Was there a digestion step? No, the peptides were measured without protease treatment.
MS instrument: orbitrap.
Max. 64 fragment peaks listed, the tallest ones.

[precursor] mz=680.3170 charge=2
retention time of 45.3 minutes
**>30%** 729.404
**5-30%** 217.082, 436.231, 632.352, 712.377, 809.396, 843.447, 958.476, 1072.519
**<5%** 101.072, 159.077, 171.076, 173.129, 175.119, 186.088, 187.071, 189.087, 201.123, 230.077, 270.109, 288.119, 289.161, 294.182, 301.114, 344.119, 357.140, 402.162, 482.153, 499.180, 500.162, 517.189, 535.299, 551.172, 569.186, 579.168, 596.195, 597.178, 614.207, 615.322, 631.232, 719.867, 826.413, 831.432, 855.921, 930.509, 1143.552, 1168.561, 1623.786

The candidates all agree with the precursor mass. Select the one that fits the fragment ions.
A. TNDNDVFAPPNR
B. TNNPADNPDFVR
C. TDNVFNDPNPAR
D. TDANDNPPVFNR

Candidate D, TDANDNPPVFNR. Matched fragment ions of the b and y series: 2 for A, 1 for B, 3 for C and 15 for D.

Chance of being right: 99%
Annotated peaks:
- y_1, 175.119
- y_2, 289.161
- y_3, 436.231
- y_4, 535.299
- y_5, 632.352
- y_6, 729.404
- y_7, 843.447
- y_8, 958.476
- y_9, 1072.519
- y_10, 1143.552
- b_2, 217.082
- b_3, 288.119
- b_4, 402.162
- b_5, 517.189
- b_6, 631.232
- y_5-NH3, 615.322
- y_6-NH3, 712.377
- b_3-H2O, 270.109
- b_5-H2O, 499.180
- b_5-NH3, 500.162
- b_6-NH3, 614.207
- a_2, 189.087
- DA-CO internal, 159.077
- AN internal, 186.088
- DA internal, 187.071
- ND internal, 230.077
- PPV internal, 294.182
- DAN internal, 301.114
- NDN internal, 344.119